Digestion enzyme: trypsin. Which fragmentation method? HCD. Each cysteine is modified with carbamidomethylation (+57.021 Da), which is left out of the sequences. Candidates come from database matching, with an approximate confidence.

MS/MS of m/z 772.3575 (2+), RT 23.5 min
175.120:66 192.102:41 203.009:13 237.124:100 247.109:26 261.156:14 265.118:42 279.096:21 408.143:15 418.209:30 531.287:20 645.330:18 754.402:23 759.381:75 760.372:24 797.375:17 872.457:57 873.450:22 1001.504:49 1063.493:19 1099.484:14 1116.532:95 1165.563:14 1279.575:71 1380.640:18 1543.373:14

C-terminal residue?
Arginine [R].

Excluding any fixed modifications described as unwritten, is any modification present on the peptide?
Modifications to report: none.

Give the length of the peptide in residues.
Residue count: 12.

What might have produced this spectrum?
YTYDEINNIQDR, firm

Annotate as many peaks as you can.
y_1 at 175.120, a_2 at 237.124, b_2-H2O at 247.109, b_2 at 265.118, YD internal at 279.096, YDE internal at 408.143, y_3 at 418.209, y_4 at 531.287, y_5 at 645.330, y_6 at 759.381, y_7 at 872.457, y_8 at 1001.504, y_9-NH3 at 1099.484, y_9 at 1116.532, y_10 at 1279.575, y_11 at 1380.640

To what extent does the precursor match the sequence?
The m/z calculates to 772.3548, so the error is +3.5 ppm.

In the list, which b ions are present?
b2.

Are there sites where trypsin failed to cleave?
Missed cleavages: none.